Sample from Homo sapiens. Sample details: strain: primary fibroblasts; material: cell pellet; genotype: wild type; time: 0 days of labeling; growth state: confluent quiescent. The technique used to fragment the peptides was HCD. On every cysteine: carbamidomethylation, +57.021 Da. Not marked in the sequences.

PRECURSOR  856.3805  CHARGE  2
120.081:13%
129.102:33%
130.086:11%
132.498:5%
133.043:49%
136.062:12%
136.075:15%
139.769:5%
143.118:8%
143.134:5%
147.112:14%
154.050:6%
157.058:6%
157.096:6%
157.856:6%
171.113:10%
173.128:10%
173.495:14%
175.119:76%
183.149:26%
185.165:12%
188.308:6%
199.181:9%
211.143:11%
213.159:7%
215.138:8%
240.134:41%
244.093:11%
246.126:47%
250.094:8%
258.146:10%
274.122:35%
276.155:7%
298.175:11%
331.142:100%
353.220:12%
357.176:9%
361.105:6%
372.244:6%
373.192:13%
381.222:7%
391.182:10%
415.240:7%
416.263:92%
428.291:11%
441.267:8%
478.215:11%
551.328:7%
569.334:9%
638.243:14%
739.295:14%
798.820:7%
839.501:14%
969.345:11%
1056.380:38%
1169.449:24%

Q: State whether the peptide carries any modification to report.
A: No.

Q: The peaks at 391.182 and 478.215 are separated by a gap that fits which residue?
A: The spacing of 87.033 matches serine (S), whose residue mass is 87.032.

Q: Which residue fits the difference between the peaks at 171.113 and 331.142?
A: Here the gap is 160.029, a match for cysteine (C) with carbamidomethylation with its residue mass of 160.031.

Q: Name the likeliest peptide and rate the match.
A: AVCIVLSDDTCSDEK
Reliability: very high

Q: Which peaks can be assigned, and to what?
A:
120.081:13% ?
129.102:33% y1-18
130.086:11% y1-17
132.498:5% ?
133.043:49% Imm-C(cam)
136.062:12% ?
136.075:15% ?
139.769:5% ?
143.118:8% a2
143.134:5% ?
147.112:14% y1
154.050:6% ?
157.058:6% ?
157.096:6% ?
157.856:6% ?
171.113:10% b2
173.128:10% ?
173.495:14% ?
175.119:76% ?
183.149:26% ?
185.165:12% ?
188.308:6% ?
199.181:9% ?
211.143:11% ?
213.159:7% ?
215.138:8% ?
240.134:41% ?
244.093:11% ?
246.126:47% ?
250.094:8% ?
258.146:10% y2-18
274.122:35% ?
276.155:7% y2
298.175:11% ?
331.142:100% b3
353.220:12% ?
357.176:9% ?
361.105:6% ?
372.244:6% ?
373.192:13% internal-VCI
381.222:7% ?
391.182:10% y3
415.240:7% ?
416.263:92% ?
428.291:11% ?
441.267:8% ?
478.215:11% y4
551.328:7% ?
569.334:9% ?
638.243:14% y5
739.295:14% y6
798.820:7% ?
839.501:14% ?
969.345:11% y8
1056.380:38% y9
1169.449:24% y10

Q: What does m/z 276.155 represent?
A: m/z 276.155 is identified as y2, representing the last 2 residues (EK), charge 1+.

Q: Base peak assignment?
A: m/z 331.142 is labelled b3, which refers to the first 3 residues (AVC), charge 1+.